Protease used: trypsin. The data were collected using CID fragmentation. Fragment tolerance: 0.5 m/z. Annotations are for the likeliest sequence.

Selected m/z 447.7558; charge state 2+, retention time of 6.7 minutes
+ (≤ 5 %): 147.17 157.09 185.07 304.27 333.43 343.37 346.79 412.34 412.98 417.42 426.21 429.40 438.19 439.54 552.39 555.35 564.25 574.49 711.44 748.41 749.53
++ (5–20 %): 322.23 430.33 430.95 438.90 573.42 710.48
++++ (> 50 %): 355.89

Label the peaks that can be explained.
y1: 147.17
y5: 573.42
y6: 710.48
y6++: 355.89
y7++: 412.34
b3: 322.23
b5: 552.39
b7: 748.41
y4-H2O: 426.21
b3-H2O: 304.27
p-H2O++: 438.90
y5 isotope: 574.49
y6 isotope: 711.44
b7 isotope: 749.53

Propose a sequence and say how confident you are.
AIHETPVK (98%)

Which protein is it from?
Uncharacterized protein (A0A8W8M9S3), residues 115 to 122; it is shared, with other genes numbering 1.